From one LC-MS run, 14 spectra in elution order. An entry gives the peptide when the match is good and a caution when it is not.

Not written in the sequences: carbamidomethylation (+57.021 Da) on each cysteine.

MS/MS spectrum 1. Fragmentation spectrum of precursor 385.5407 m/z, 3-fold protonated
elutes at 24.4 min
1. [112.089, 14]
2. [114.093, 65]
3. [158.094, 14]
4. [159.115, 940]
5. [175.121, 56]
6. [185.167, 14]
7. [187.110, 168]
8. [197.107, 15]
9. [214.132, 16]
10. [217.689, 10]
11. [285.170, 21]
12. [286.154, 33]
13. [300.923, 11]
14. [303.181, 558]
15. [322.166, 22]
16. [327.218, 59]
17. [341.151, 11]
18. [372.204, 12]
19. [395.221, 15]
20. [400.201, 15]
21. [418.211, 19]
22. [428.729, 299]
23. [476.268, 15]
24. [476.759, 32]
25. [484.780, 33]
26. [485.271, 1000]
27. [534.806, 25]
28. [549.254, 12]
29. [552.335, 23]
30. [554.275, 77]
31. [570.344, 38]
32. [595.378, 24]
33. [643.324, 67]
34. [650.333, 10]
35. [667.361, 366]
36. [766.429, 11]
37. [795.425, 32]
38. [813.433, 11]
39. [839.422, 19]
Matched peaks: none made
Likeliest peptide: no reliable match

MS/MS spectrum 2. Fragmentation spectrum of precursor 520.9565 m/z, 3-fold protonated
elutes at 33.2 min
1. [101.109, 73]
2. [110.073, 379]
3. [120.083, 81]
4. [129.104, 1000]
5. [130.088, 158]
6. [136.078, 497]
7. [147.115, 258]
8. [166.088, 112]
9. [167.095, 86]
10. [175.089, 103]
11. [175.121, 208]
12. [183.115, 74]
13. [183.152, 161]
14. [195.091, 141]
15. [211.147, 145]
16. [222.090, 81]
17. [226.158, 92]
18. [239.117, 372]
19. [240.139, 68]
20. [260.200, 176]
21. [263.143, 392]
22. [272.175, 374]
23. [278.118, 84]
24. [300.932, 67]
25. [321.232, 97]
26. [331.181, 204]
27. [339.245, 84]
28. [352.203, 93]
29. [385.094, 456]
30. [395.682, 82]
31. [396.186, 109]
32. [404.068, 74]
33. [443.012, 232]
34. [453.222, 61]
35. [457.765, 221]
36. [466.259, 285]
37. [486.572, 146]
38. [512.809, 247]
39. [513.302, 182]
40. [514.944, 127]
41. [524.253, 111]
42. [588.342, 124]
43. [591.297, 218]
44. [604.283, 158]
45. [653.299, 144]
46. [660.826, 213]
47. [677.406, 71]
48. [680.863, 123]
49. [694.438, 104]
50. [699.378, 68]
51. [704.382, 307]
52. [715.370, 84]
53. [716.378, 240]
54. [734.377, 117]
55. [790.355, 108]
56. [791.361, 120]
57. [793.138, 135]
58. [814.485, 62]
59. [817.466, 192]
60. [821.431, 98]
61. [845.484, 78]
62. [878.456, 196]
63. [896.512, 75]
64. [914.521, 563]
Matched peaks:
101.109	a1+
129.104	y1-H2O+
130.088	y1-NH3+
147.115	y1+
183.115	b2-NH3+
260.200	y2+
514.944	p-NH3+++
588.342	y6+
680.863	y13++
699.378	y7-H2O+
715.370	b7+
716.378	y14++
845.484	y8+
Likeliest peptide: KAADESIKEAGAELK as its M+1 isotope
Confidence: good, 90%

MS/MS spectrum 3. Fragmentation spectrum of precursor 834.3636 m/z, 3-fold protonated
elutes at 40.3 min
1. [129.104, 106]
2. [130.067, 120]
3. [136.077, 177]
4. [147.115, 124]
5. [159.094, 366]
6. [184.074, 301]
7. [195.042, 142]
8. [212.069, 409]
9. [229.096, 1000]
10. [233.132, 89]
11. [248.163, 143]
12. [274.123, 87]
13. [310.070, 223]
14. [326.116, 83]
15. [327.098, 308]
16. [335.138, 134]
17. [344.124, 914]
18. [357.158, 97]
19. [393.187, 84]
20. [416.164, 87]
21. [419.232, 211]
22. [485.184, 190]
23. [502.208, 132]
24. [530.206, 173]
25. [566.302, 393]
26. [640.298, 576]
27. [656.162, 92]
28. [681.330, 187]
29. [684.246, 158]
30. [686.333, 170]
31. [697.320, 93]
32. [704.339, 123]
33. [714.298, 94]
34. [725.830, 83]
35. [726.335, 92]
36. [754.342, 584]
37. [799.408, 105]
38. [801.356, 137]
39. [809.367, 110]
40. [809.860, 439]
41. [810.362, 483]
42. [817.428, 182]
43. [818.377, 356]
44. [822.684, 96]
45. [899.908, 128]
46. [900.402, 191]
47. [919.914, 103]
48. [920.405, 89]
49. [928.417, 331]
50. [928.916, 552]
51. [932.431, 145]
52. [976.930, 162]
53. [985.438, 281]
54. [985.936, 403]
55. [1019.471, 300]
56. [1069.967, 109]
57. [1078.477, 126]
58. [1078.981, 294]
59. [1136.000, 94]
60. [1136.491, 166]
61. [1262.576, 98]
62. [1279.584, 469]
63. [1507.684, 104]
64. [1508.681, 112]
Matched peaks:
129.104	y1-H2O+
136.077	imm Y
147.115	y1+
159.094	imm W
212.069	b2-NH3+
229.096	b2+
248.163	y2+
326.116	b3-H2O+
327.098	b3-NH3+
335.138	internal-NGY
344.124	b3+
357.158	internal-QGGN
416.164	internal-NDW
419.232	y4+
502.208	a4+
530.206	b4+
566.302	y5+
640.298	y11++
681.330	y6+
684.246	b6-NH3+
697.320	y12++
714.298	internal-PYSNHD
725.830	y13++
726.335	y13++ 13C
754.342	y14++
801.356	y7-NH3+
809.367	y15-H2O++
809.860	y15-NH3++
810.362	y15-NH3++ 13C
899.908	y16++
900.402	y16++ 13C
928.417	y17++
928.916	y17++ 13C
932.431	y8+
976.930	y18-NH3++
985.438	y18++
985.936	y18++ 13C
1019.471	y9+
1069.967	y19-NH3++
1078.477	y19++
1078.981	y19++ 13C
1136.000	y20++
1279.584	y11+
1507.684	y14+
1508.681	y14+ 13C
Likeliest peptide: NNDWNGYQGGNPYSNHDFGNTK as its M+2 isotope
Confidence: good, 95%

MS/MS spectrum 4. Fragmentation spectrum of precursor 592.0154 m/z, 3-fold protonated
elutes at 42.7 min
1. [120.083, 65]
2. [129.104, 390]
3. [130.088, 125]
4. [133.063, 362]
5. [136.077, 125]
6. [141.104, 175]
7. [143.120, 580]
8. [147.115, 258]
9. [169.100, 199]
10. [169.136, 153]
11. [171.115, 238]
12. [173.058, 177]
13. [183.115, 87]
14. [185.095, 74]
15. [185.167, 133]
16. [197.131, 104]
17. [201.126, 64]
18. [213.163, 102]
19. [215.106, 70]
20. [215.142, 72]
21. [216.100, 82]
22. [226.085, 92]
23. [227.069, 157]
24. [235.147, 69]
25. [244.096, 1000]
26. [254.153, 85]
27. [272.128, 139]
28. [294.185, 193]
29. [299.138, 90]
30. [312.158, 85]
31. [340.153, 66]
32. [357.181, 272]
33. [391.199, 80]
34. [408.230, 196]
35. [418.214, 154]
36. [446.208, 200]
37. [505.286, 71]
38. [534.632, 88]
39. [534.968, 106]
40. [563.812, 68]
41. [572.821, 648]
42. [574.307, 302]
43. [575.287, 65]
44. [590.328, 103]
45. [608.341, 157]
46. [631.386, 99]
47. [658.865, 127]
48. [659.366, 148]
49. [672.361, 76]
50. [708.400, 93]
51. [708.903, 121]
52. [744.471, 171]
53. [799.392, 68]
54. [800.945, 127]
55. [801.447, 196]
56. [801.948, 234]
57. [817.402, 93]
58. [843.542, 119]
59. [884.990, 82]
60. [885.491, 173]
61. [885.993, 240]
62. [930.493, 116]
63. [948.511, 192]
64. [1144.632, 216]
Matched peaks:
129.104	y1-H2O+
130.088	y1-NH3+
147.115	y1+
631.386	y5+
744.471	y6+
799.392	b7-H2O+
817.402	b7+
843.542	y7+
930.493	b8+
Likeliest peptide: KVEEETTLVLNKIEK as its M+1 isotope
Confidence: good, 90%

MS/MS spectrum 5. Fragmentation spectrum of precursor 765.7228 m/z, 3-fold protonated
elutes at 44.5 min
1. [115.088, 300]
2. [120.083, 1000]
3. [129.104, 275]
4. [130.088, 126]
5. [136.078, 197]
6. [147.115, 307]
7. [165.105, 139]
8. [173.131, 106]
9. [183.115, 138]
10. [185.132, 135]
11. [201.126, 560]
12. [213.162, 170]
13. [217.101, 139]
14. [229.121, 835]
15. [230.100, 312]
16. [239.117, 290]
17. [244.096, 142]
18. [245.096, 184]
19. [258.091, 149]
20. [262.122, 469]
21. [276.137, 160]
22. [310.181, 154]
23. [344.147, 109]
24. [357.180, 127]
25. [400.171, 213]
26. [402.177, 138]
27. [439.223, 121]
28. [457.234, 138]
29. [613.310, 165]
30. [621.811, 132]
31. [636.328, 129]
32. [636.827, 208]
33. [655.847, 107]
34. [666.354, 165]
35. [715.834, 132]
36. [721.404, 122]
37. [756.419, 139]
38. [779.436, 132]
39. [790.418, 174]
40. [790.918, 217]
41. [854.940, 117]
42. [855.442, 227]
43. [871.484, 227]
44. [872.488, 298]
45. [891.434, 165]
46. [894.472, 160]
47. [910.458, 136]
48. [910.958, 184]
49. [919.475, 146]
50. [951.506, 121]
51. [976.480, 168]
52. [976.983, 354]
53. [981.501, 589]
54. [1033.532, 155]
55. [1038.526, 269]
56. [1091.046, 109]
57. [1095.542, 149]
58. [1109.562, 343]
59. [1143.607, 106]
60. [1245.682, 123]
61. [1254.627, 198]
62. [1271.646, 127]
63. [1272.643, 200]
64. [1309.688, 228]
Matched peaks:
129.104	y1-H2O+
130.088	y1-NH3+
147.115	y1+
201.126	a2+
229.121	b2+
357.180	internal-IDQ
439.223	b4-H2O+
457.234	b4+
721.404	y6+
790.418	y15++
790.918	y15++ 13C
854.940	y16++
855.442	y16++ 13C
910.458	y17-NH3++
910.958	y17-NH3++ 13C
976.480	y18++
976.983	y18++ 13C
1038.526	y9+
1109.562	y10+
1245.682	y12-CH4SO+
1309.688	y12+
Likeliest peptide: IDIDQEGNVSIASTEADM[Oxidation]IKK as its M+2 isotope
Confidence: good, 90%
Lower-ranked matches: IDIDQ[Deamidated]EGNVSIASTEADM[Oxidation]IKK as its M+1 isotope - speculative, 5%

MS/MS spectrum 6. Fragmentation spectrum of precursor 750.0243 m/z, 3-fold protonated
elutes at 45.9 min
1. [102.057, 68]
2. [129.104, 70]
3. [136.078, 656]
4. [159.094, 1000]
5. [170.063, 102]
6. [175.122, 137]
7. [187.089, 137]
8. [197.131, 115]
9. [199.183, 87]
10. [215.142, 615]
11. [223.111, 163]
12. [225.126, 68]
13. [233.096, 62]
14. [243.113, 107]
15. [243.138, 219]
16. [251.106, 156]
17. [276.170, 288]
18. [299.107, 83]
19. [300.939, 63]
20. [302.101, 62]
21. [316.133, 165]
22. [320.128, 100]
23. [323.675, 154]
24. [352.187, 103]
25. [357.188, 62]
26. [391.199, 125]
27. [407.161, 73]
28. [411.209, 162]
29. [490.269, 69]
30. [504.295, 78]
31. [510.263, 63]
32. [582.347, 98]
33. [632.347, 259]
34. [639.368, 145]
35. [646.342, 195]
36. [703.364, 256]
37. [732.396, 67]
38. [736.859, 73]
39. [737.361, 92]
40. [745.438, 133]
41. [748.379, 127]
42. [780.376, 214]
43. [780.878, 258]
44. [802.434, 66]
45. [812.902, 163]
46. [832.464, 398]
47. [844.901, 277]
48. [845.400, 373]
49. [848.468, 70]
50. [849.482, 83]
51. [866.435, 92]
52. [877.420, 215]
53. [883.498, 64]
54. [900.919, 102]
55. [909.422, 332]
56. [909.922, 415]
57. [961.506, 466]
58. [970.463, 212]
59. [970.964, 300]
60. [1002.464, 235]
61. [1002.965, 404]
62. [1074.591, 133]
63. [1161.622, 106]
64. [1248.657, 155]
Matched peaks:
102.057	a1+
136.078	imm Y
159.094	imm W
175.122	y1+
215.142	a2+
225.126	b2-H2O+
243.138	b2+
316.133	internal-WE
323.675	y5++
352.187	y6++
411.209	b3-H2O+
582.347	y5-CH4SO+
639.368	y6-CH4SO+
646.342	y5+
703.364	y6+
736.859	y12++
737.361	y12++ 13C
748.379	y13-CH4SO++
780.376	y13++
780.878	y13++ 13C
802.434	y7-CH4SO+
812.902	y14-CH4SO++
844.901	y14++
845.400	y14++ 13C
866.435	y7+
877.420	y15-CH4SO++
900.919	y15-NH3++
909.422	y15++
909.922	y15++ 13C
970.463	y16-CH4SO++
970.964	y16-CH4SO++ 13C
1002.464	y16++
1002.965	y16++ 13C
Likeliest peptide: ELWEESGRYETYGPNLM[Oxidation]R as its M+2 isotope
Confidence: firm, 98%

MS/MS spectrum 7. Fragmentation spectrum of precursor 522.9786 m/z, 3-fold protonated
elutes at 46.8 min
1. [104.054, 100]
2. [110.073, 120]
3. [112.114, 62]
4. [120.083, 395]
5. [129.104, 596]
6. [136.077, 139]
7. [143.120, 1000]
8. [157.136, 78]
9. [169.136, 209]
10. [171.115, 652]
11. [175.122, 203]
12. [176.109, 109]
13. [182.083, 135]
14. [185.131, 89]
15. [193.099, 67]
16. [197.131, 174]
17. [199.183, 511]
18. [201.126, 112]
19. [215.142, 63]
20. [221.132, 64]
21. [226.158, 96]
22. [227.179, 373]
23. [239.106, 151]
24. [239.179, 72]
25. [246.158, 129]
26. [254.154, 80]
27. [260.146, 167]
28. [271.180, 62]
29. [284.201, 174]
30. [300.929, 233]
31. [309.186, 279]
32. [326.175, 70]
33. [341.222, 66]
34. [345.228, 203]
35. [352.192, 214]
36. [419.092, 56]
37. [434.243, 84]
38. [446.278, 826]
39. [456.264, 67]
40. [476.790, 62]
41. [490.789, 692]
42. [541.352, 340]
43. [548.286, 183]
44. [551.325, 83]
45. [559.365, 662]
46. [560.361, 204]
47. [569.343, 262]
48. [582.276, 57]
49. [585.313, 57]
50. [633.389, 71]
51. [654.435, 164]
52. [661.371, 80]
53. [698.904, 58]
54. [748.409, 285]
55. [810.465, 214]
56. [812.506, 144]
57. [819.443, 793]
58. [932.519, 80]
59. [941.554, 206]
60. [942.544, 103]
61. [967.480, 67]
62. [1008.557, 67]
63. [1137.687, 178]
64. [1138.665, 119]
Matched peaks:
104.054	imm M
143.120	a2+
171.115	b2+
175.122	y1+
246.158	y2+
254.154	internal-GT[Dehydrated]I
271.180	y5-H2O++
326.175	internal-PVE
345.228	y3+
446.278	y4+
541.352	y5-H2O+
559.365	y5+
569.343	y11++
633.389	y12++
654.435	y6-H2O+
698.904	y13++
812.506	y8+
941.554	y9+
1008.557	b10+
1137.687	y11+
Likeliest peptide: AVMKPVEGT[Dehydrated]ILTVAR
Confidence: tentative, 45%
Lower-ranked matches: something else - tentative, 55%

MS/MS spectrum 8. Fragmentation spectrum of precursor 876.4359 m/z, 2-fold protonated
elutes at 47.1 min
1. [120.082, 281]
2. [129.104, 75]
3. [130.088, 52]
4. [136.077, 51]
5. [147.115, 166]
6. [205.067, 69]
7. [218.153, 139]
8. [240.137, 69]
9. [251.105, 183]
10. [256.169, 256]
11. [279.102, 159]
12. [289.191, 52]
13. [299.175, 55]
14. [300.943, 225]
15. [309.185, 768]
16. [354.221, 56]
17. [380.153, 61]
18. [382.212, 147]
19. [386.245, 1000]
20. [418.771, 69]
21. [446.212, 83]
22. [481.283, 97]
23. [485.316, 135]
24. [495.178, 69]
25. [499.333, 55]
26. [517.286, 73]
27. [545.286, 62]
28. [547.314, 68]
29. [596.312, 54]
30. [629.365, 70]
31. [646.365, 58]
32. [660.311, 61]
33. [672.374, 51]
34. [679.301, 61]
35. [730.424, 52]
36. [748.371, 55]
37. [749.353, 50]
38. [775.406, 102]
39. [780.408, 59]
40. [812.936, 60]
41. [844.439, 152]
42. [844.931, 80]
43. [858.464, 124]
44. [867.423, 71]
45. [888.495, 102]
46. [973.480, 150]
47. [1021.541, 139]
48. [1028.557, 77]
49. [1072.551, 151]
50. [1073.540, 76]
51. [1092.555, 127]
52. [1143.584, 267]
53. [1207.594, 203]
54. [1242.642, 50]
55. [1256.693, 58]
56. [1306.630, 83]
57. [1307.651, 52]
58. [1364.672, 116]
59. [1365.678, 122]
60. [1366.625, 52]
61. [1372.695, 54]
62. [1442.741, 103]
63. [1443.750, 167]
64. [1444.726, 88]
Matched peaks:
129.104	y1-H2O+
130.088	y1-NH3+
147.115	y1+
218.153	y2+
240.137	internal-PAA
289.191	y3+
299.175	b4+
382.212	b5-CH4SO+
386.245	y4+
446.212	b5+
481.283	b6-CH4SO+
499.333	y5+
517.286	a6+
545.286	b6+
596.312	b7-CH4SO+
660.311	b7+
844.439	p-CH4SO++
867.423	p-H2O++
1092.555	y10+
1207.594	y11+
1366.625	b13+
Likeliest peptide: AGLGM[Oxidation]VDGM[Dioxidation]LEMIPAAK
Confidence: tentative, 50%
Lower-ranked matches: AGLGM[Oxidation]VDGMLEM[Dioxidation]IPAAK - tentative, 40%

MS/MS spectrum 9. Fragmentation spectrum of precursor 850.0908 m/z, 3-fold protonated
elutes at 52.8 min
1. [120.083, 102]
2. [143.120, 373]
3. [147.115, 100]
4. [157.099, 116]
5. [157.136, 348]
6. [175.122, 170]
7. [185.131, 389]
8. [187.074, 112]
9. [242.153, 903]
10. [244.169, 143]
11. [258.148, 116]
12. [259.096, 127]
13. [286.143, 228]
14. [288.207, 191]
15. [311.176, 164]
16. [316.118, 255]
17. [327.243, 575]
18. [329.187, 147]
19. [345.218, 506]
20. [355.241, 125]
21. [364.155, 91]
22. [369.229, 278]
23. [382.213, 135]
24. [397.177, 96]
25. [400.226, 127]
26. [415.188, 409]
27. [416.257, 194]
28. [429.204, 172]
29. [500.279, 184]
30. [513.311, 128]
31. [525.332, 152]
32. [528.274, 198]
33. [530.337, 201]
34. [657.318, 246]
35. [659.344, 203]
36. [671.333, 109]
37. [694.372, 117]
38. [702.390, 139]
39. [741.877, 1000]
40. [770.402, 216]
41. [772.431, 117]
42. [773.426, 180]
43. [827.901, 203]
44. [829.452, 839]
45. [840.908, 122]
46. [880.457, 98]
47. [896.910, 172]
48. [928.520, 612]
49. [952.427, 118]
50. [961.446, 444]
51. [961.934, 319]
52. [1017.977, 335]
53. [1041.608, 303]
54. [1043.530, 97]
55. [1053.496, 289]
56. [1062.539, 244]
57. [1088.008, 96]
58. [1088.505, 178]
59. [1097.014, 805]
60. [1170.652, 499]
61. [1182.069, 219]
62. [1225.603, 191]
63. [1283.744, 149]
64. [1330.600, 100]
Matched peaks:
157.136	a2+
175.122	y1+
185.131	b2+
242.153	b3+
258.148	internal-GIS
286.143	internal-GDL
288.207	y2+
327.243	a4+
329.187	internal-AGIS
355.241	b4+
400.226	y3-NH3+
415.188	internal-GDLE
513.311	b6+
530.337	y4+
702.390	y6+
773.426	y7+
896.910	y16++
952.427	y17-H2O++
1017.977	y18++
1053.496	y19++
1062.539	y10+
1088.008	y20-H2O++
1088.505	y20-NH3++
1097.014	y20++
1182.069	y22++
1225.603	y11+
Likeliest peptide: LAGISAIENNDSHYTGMAGDLELR as its M+1 isotope
Confidence: firm, 99%

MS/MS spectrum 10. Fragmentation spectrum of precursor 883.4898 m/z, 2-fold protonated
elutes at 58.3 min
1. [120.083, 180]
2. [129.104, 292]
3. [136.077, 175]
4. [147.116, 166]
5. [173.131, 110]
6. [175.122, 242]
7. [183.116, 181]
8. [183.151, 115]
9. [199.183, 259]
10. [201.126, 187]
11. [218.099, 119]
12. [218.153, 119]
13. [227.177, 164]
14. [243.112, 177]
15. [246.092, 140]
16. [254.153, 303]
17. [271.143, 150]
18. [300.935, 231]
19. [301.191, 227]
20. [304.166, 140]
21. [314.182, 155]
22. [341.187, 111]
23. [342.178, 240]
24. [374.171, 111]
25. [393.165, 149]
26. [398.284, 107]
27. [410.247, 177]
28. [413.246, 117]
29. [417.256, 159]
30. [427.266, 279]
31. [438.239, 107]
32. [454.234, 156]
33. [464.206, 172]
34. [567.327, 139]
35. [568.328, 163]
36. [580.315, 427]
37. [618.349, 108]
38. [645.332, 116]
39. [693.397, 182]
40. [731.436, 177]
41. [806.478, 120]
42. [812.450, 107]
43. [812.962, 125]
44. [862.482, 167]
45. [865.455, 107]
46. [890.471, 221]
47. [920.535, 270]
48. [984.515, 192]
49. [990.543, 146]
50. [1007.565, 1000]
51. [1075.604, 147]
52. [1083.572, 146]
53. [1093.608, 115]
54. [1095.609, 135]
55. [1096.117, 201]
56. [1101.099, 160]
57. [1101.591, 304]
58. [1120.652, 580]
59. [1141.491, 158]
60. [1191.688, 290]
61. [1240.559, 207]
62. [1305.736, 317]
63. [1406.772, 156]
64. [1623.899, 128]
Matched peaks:
136.077	imm Y
173.131	a2+
175.122	y1+
183.116	b2-H2O+
199.183	internal-LI-CO
201.126	b2+
227.177	internal-LI
254.153	b3-H2O+
304.166	y2+
341.187	b4-H2O+
374.171	internal-ASTN
417.256	y3+
580.315	y4+
645.332	b7+
693.397	y5+
806.478	y6+
920.535	y7+
990.543	y8-NH3+
1007.565	y8+
1120.652	y9+
1191.688	y10+
1305.736	y11+
1406.772	y12+
Likeliest peptide: LSASTNAISNLIYLER as its M+1 isotope
Confidence: firm, 99%

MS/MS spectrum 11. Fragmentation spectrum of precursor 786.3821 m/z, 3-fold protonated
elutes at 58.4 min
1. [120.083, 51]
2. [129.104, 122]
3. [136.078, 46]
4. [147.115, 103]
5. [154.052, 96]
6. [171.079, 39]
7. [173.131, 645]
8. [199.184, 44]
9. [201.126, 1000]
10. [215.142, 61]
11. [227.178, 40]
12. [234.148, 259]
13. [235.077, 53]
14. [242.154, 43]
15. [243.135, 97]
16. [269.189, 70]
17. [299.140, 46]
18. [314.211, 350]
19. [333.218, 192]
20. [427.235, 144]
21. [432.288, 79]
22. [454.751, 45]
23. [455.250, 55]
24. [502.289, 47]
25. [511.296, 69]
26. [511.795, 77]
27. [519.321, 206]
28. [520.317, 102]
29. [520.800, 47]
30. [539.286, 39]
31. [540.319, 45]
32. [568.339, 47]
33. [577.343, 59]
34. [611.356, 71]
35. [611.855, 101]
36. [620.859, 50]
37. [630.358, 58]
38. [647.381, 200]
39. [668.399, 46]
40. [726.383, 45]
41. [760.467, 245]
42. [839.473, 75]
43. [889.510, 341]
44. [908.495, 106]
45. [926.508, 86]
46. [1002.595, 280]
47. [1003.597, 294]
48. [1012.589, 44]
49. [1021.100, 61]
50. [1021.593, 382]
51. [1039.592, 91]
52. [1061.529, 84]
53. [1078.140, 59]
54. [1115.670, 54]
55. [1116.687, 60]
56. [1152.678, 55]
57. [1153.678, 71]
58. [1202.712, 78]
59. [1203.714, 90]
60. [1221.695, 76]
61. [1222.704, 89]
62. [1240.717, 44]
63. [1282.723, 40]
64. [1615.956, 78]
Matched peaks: none made
Likeliest peptide: not identified

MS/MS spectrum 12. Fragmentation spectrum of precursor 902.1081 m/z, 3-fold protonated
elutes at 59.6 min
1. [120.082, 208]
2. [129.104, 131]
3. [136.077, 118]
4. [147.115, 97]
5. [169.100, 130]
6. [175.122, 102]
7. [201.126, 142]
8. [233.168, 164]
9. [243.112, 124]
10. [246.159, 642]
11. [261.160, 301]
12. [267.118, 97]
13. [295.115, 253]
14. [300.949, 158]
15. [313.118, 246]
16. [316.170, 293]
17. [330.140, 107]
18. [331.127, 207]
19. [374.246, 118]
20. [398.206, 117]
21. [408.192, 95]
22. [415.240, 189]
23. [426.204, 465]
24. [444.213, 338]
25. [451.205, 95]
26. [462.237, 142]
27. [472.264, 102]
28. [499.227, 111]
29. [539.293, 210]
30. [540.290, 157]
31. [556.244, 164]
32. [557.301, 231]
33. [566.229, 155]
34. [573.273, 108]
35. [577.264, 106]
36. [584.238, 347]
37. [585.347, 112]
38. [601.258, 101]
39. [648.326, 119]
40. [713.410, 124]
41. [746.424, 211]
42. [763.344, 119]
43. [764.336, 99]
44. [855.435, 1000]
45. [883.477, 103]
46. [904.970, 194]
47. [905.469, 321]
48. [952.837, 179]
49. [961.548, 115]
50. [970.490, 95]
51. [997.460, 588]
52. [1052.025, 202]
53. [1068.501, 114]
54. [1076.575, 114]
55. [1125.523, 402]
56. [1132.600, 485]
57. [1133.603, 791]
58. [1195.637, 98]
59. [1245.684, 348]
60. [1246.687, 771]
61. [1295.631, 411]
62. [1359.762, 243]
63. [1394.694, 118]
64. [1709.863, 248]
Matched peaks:
120.082	imm F
136.077	imm Y
169.100	internal-PA
175.122	y1+
243.112	b3+
246.159	y2+
267.118	internal-YM-CO
295.115	internal-YM
313.118	b4-NH3+
316.170	internal-PAF
415.240	internal-VPAF
451.205	internal-GVYM
462.237	y4+
472.264	internal-PAFVG
577.264	y5+
584.238	b7-NH3+
585.347	internal-PAFVGL
763.344	y6+
764.336	b8+
855.435	y16++
904.970	y17++
905.469	y17++ 13C
970.490	y18++
997.460	y8+
1052.025	y19++
1068.501	y9+
1125.523	y10+
1295.631	y12+
1394.694	y13+
1709.863	y16+
Likeliest peptide: AGNSDGVYMVPAFVGLGAPHWDTDAR as its M+1 isotope
Confidence: firm, 99%

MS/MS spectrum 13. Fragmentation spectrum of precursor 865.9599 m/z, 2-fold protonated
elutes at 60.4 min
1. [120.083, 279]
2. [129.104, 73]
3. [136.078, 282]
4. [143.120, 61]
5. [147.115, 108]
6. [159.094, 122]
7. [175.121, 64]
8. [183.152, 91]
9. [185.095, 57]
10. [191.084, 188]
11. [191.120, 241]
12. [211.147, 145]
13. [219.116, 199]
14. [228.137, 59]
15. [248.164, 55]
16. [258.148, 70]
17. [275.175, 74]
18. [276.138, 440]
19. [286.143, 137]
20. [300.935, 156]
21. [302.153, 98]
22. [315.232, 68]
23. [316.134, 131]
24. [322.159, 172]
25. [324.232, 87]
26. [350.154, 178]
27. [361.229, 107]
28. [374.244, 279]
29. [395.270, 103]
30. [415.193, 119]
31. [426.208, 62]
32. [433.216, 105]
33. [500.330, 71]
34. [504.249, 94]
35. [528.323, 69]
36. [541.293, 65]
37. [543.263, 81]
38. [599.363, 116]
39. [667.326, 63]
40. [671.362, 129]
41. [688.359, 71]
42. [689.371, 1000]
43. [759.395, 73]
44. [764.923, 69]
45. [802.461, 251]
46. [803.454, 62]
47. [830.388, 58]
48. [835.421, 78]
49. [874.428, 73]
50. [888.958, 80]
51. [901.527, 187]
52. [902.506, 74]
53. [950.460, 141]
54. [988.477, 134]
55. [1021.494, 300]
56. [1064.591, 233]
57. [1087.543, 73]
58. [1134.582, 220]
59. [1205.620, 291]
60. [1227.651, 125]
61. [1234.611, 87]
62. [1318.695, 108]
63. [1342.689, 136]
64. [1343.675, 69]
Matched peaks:
120.083	imm F
129.104	y1-H2O+
136.078	imm Y
147.115	y1+
159.094	imm W
183.152	internal-IP-CO
191.120	a2+
211.147	internal-IP
219.116	b2+
228.137	internal-VQ
258.148	y2-NH3+
275.175	y2+
276.138	b3+
286.143	internal-GLD
316.134	internal-PW[Dioxidation]
374.244	y3+
426.208	internal-YYV
433.216	internal-FGLD
504.249	b5+
543.263	internal-PW[Dioxidation]VQ
667.326	b6+
689.371	y5+
802.461	y6+
830.388	b7+
901.527	y7+
1064.591	y8+
1227.651	y9+
1342.689	y10+
Likeliest peptide: AFGLDYYVIPW[Dioxidation]VQK
Confidence: good, 90%

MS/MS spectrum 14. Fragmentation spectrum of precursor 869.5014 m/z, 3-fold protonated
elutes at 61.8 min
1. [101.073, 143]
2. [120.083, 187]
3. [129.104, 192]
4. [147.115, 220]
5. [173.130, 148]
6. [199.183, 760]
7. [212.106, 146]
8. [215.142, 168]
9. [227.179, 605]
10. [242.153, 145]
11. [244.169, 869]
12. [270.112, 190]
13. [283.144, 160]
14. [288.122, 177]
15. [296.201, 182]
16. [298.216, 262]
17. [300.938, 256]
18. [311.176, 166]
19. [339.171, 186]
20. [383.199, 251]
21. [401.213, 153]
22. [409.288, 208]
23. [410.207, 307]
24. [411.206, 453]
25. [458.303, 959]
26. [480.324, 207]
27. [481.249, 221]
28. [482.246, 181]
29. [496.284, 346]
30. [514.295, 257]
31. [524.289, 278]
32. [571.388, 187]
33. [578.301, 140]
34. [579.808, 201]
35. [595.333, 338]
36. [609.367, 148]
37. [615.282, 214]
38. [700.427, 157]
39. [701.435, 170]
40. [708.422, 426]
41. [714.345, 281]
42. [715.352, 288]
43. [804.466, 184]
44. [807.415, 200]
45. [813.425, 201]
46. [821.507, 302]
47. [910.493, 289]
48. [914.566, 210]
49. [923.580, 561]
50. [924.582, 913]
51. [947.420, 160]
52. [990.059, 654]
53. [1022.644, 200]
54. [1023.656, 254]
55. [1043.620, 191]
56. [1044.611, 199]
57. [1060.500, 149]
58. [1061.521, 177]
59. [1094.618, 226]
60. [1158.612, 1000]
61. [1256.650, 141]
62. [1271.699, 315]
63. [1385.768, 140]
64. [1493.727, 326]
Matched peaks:
101.073	imm Q
120.083	imm F
129.104	y1-H2O+
147.115	y1+
199.183	a2+
227.179	b2+
270.112	internal-AES-H2O
283.144	internal-PNA
288.122	internal-AES
298.216	b3+
411.206	internal-PNAQ
496.284	b5-H2O+
514.295	b5+
524.289	internal-PNAQL
579.808	y10++
609.367	b6-H2O+
990.059	y18++
1094.618	y10-CH4SO+
1158.612	y10+
1271.699	y11+
Likeliest peptide: LIAESIPNAQLAIIPAADHFLIM[Oxidation]K as its M+1 isotope
Confidence: good, 90%

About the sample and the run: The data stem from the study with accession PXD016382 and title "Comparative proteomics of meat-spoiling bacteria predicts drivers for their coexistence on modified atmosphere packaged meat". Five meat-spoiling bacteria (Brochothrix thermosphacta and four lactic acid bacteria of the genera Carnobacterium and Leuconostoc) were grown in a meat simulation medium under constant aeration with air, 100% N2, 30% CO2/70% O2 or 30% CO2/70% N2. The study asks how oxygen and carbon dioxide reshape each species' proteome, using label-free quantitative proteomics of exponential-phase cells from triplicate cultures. Sample details: material: bacterial cells; medium: meat simulation medium; time: exponential growth phase. Cleaved with trypsin. The instrument in this experiment was Q Exactive HF-X; ions were fragmented by HCD.